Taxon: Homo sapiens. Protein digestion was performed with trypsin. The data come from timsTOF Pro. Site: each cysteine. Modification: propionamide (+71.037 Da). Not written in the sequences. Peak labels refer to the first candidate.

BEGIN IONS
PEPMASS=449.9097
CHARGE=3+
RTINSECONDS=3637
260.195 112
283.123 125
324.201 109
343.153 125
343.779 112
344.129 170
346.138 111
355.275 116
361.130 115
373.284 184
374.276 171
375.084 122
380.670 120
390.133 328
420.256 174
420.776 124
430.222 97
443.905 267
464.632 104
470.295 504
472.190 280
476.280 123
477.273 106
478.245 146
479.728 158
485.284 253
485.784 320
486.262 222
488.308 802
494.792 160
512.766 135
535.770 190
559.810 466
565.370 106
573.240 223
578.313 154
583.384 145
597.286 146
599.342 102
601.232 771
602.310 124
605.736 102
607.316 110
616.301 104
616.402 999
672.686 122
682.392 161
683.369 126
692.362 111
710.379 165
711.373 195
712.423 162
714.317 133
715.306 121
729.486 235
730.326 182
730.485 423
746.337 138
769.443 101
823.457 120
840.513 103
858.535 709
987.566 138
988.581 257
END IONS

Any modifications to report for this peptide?
No modifications to list.

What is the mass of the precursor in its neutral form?
1346.707 Da, where the mass equals 3 times (m/z − 1.00728).

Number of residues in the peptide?
Residues: 11.

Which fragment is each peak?
260.195 y2 | 373.284 y3 | 488.308 y4 | 616.402 y5 | 729.486 y6 | 858.535 y7 | 987.566 y8 | 559.810 y9²⁺ | 470.295 y4-H2O | 840.513 y7-H2O | 485.284 y8-H2O²⁺ | 485.784 y8-NH3²⁺ | 344.129 b3-NH3 | 472.190 b4-H2O | 601.232 b5-H2O | 714.317 b6-H2O | 715.306 b6-NH3 | 535.770 b9-H2O²⁺ | 443.905 prec-H2O³⁺ | 390.133 internal MEE

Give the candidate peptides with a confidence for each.
QTMEELKDLLK
How sure: secure

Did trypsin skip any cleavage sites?
Yes; the enzyme missed 1, after K7.

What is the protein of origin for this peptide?
Hepatocyte growth factor-regulated tyrosine kinase substrate (HGS, O14964), residues 87 to 97.